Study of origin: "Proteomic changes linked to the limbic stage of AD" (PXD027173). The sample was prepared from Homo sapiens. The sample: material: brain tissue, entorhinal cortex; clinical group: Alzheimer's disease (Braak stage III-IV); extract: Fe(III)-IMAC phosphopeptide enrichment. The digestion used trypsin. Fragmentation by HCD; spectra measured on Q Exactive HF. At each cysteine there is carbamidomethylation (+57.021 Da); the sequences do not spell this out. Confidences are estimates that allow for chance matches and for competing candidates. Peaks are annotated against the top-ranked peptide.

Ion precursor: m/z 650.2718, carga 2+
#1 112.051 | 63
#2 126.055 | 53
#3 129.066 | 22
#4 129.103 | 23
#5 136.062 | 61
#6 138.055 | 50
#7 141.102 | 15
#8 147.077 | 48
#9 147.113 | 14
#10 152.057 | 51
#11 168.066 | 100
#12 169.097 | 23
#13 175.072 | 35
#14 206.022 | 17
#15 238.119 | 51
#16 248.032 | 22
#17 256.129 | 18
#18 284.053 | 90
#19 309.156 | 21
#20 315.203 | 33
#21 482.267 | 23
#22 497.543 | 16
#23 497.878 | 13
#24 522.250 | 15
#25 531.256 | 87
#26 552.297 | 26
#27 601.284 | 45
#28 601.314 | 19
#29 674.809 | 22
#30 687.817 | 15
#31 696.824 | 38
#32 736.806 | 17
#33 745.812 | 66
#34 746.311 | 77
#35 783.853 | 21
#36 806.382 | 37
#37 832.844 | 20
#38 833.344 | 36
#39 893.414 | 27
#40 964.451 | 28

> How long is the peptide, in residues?
Residues: 12.

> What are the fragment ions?
531.256 [y10²⁺], 238.119 [b3-H3PO4], 601.284 [precursor-H3PO4²⁺], 806.382 [y7], 315.203 [y3], 964.451 [y9], 893.414 [y8], 482.267 [y10-H3PO4²⁺], 129.103 [y1-H2O], 309.156 [b4-H3PO4], 256.129 [int PAS], 522.250 [y10-H2O²⁺], 147.113 [y1]

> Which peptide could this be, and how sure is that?
S(ph)APASPVQS(ph)PAK, probability 98%

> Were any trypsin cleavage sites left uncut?
The peptide contains none.